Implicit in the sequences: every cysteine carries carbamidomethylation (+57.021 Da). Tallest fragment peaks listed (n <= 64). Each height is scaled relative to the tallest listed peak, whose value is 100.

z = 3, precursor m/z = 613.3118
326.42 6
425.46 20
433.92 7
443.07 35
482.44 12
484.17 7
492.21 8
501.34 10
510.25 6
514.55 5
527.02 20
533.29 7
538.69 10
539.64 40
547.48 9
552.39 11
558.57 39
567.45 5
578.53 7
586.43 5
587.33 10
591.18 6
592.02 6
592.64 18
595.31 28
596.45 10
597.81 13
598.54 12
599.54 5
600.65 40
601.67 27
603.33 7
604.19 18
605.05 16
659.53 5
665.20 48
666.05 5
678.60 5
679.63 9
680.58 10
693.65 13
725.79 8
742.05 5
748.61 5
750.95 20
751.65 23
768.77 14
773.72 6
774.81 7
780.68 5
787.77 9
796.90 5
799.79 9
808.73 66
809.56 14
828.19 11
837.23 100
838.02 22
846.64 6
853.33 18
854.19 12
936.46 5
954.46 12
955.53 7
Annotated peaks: 837.23 b16++ | 808.73 b15++ | 665.20 b12++ | 539.64 b15+++ | 600.65 b11++ | 558.57 b16+++ | 443.07 b8++ | 527.02 b10++ | 750.95 b14++ | 693.65 b13++ | 482.44 b9-H2O++ | 954.46 y9+ | 501.34 a4+ or b14+++ | 492.21 y5-H2O+ | 955.53 y9+ M+1 | 510.25 y5+
Candidate: RKFPAGKVPAFEGDDGF
Estimated confidence: 0.99
PTMs: none | Chemical formula: C85H124N22O24 | Theoretical neutral mass: 1836.9159 Da | Share of listed intensity explained: 49% | Source protein: Elongation factor 1-gamma (EEF1G, P26641) | Protein positions: 51-67 | Species: Homo sapiens | Residues whose order the peaks leave open: R1-V8, P9-A10

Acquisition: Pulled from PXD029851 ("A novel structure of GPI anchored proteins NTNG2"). The sample is from Homo sapiens. Sample details: strain: Expi293F; material: purified protein from PI-PLC-released cell supernatant; genotype: transient expression of HA-NTNG2; extract: HA affinity purification, in-gel chymotrypsin digest. Enzymatic digestion was performed using chymotrypsin. Spectra were acquired on LTQ Orbitrap Velos. Fragment masses are of low resolution, good to about 0.5 m/z.